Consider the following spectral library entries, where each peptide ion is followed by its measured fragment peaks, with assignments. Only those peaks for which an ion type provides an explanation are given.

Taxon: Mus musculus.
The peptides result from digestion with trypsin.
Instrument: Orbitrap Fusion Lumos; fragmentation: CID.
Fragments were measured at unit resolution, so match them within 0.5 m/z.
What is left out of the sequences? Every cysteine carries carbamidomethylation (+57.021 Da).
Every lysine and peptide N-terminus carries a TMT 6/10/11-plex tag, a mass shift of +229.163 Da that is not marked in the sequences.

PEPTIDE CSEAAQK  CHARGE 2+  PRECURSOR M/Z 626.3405
{362.19, 282} a1+; {376.31, 562} y1+; {377.34, 27} y1+ iso1; {379.23, 140} y5-H2O++; {390.21, 478} b1+; {391.17, 32} b1+ iso1; {449.19, 88} a2+; {459.23, 26} b2-H2O+
{477.21, 226} b2+; {487.33, 78} y2-NH3+; {504.35, 375} y2+; {505.22, 35} y2+ iso1; {575.41, 564} y3+; {576.40, 51} y3+ iso1; {578.30, 148} a3+; {588.34, 65} b3-H2O+
{606.28, 887} b3+; {607.31, 72} b3+ iso1; {617.55, 964} parent-H2O++; {646.44, 847} y4+; {647.46, 66} y4+ iso1; {649.36, 39} a4+; {677.36, 497} b4+; {678.31, 59} b4+ iso1
{720.40, 36} a5+; {748.40, 470} b5+; {749.38, 50} b5+ iso1; {757.47, 50} y5-H2O+; {775.47, 345} y5+; {844.52, 45} y6-H2O+; {848.39, 78} a6+; {862.49, 999} y6+
{863.52, 100} y6+ iso1; {876.45, 522} b6+; {877.41, 112} b6+ iso1
Certainty: 0.99

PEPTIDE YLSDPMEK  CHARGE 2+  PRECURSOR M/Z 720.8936
{365.27, 39} a1+; {376.28, 102} y1+; {393.25, 90} b1+; {478.31, 27} a2+; {505.36, 61} y2+; {506.39, 85} b2+; {575.29, 84} b3-H2O+; {593.34, 64} b3+
{636.38, 30} y3+; {708.41, 909} b4+; {709.27, 114} b4+ iso1; {711.94, 835} parent-H2O++; {733.42, 999} y4+; {734.32, 82} y4+ iso1; {848.39, 30} y5+; {935.47, 99} y6+
{1048.54, 96} y7+; {1065.52, 70} b7+
Certainty: 0.99

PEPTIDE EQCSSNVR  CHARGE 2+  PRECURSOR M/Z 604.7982
{175.24, 46} y1+; {331.19, 224} a1+; {359.19, 361} b1+; {371.21, 59} y3-NH3+; {388.31, 62} y3+; {459.39, 63} a2+; {475.35, 56} y4+; {487.31, 312} b2+
{488.20, 41} b2+ iso1; {562.26, 165} y5+; {596.05, 999} parent-H2O++; {647.32, 191} b3+; {716.27, 44} b4-H2O+; {722.39, 181} y6+; {734.42, 299} b4+; {803.42, 49} b5-H2O+
{821.36, 248} b5+; {822.37, 54} b5+ iso1; {832.44, 83} y7-H2O+; {850.43, 556} y7+; {851.51, 130} y7+ iso1; {935.49, 600} b6+; {936.47, 203} b6+ iso1; {1006.52, 123} a7+
{1016.46, 55} b7-H2O+; {1034.54, 532} b7+; {1035.51, 99} b7+ iso1
Certainty: 0.99